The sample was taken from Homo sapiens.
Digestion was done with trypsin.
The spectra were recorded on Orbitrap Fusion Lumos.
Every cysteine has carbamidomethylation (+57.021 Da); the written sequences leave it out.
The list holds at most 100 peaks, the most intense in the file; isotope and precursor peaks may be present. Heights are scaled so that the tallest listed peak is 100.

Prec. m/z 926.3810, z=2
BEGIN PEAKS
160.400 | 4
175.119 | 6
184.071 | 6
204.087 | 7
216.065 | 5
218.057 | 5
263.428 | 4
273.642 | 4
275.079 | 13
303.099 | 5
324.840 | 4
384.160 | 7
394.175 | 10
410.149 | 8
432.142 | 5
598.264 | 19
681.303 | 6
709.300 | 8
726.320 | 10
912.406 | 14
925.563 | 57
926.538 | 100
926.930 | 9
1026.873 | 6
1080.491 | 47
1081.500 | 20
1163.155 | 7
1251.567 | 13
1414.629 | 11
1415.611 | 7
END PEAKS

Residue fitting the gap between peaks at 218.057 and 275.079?
Observed difference: 57.022. Matching residue: glycine (G). Residue mass: 57.021.

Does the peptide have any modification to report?
No reportable modification.

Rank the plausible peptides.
{"GCGYYGNPAWQGFCSK": 0.99}

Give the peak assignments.
* 1080.491 = y9
* 1081.500 = y9 13C
* 598.264 = y5
* 912.406 = y7
* 1251.567 = y11
* 275.079 = b3
* 1414.629 = y12
* 394.175 = y3
* 726.320 = y6
* 709.300 = y6-NH3
* 218.057 = b2